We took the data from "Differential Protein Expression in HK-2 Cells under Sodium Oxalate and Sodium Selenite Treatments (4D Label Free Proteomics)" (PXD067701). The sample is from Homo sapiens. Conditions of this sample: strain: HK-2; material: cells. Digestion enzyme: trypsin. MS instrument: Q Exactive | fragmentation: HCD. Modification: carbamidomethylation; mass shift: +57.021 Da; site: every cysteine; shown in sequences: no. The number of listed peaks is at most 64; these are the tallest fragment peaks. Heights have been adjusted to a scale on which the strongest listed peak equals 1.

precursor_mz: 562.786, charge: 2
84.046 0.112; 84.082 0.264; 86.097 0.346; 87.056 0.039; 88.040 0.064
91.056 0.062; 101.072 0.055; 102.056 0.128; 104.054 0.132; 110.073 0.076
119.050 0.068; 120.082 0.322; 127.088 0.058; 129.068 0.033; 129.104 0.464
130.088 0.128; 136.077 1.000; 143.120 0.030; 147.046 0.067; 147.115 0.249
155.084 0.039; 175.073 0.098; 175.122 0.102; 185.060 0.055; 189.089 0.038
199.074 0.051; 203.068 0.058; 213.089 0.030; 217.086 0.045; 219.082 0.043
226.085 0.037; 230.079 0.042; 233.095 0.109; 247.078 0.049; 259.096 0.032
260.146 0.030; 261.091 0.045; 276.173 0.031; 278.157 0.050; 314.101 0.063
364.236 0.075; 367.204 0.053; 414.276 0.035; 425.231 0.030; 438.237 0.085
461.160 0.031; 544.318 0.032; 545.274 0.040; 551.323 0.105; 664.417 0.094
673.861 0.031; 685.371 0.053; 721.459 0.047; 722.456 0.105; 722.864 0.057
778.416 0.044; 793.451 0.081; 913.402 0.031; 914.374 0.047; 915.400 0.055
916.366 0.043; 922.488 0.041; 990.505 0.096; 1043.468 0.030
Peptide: DSEEILAGYK
Probability correct: 0.99
Mods: none; Chemical formula: C49H77N11O19; Calculated mass: 1123.5397 Da; Bonds covered: 7 of 9; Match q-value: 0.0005; Neutral mass: 1123.557 Da; Specificity: one end was not made by the enzyme; Residues whose order the peaks leave open: D1-S2, G8-Y9
Peak identities:
84.046 0.112 imm. E-H2O; 84.082 0.264 imm. K-NH3; 86.097 0.346 imm. L/I; 87.056 0.039 ?; 88.040 0.064 a1
91.056 0.062 ?; 101.072 0.055 ?; 102.056 0.128 imm. E; 104.054 0.132 ?; 110.073 0.076 ?
119.050 0.068 ?; 120.082 0.322 ?; 127.088 0.058 ?; 129.068 0.033 ?; 129.104 0.464 y1-H2O
130.088 0.128 y1-NH3; 136.077 1.000 imm. Y; 143.120 0.030 ?; 147.046 0.067 ?; 147.115 0.249 y1
155.084 0.039 ?; 175.073 0.098 a2; 175.122 0.102 ?; 185.060 0.055 b2-H2O; 189.089 0.038 ?
199.074 0.051 ?; 203.068 0.058 b2; 213.089 0.030 ?; 217.086 0.045 ?; 219.082 0.043 ?
226.085 0.037 ?; 230.079 0.042 ?; 233.095 0.109 ?; 247.078 0.049 ?; 259.096 0.032 ?
260.146 0.030 ?; 261.091 0.045 ?; 276.173 0.031 ?; 278.157 0.050 ?; 314.101 0.063 b3-H2O
364.236 0.075 ?; 367.204 0.053 y3; 414.276 0.035 ?; 425.231 0.030 ?; 438.237 0.085 y4
461.160 0.031 b4; 544.318 0.032 ?; 545.274 0.040 ?; 551.323 0.105 y5; 664.417 0.094 y6
673.861 0.031 ?; 685.371 0.053 ?; 721.459 0.047 ?; 722.456 0.105 ?; 722.864 0.057 ?
778.416 0.044 ?; 793.451 0.081 y7; 913.402 0.031 ?; 914.374 0.047 ?; 915.400 0.055 ?
916.366 0.043 ?; 922.488 0.041 y8; 990.505 0.096 ?; 1043.468 0.030 ?